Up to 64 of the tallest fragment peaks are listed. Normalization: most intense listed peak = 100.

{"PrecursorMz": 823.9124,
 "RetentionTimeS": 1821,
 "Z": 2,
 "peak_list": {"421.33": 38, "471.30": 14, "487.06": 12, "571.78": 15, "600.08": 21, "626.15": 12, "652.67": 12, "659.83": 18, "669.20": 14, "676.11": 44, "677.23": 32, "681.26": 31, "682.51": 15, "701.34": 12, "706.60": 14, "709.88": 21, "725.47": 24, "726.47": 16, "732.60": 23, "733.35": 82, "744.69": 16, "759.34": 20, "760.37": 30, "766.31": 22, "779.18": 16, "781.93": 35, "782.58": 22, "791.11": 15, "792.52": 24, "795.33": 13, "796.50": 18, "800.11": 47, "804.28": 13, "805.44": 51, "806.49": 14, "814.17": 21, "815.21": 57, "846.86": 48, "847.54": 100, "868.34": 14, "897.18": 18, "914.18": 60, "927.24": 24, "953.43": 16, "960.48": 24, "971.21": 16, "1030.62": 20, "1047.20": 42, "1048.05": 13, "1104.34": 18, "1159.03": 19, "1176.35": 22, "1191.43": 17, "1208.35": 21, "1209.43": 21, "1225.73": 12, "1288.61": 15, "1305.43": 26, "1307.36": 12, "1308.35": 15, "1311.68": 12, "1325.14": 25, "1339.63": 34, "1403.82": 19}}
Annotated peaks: 421.33 is y3, 600.08 is b5, 669.20 is b6-H2O, 676.11 is y6, 709.88 is y13++, 733.35 is y7, 766.31 is y14++, 800.11 is b7, 815.21 is precursor-H2O++, 847.54 is y8, 897.18 is b8-NH3, 914.18 is b8, 960.48 is y9, 971.21 is b9, 1047.20 is y10, 1048.05 is y10 isotope, 1176.35 is y11, 1208.35 is b12-H2O, 1209.43 is b12-NH3, 1305.43 is y12, 1307.36 is b13-H2O
Peptide call: DLIEESINGPSAVM[+15.9949]R
Reliability: almost certain, 99%
Not ruled out: none
Calculated mass: 1645.7981 Da
Precursor error: +7.3 ppm
Matched intensity: 45%
Bonds covered: 10 of 14
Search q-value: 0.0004
Neutral mass: 1645.810 Da

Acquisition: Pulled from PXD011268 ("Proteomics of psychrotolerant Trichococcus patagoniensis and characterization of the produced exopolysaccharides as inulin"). Derived from Trichococcus patagoniensis. Conditions of this sample: strain: DSM 18806T; material: cells; treatment: growth at 0 °C; extract: French press lysate, in-gel tryptic digest; fraction: gel slice c. Digestion: trypsin. Fragmentation was carried out by CID, with LTQ Orbitrap as the instrument. Expect fragment mass errors of up to 0.5 m/z.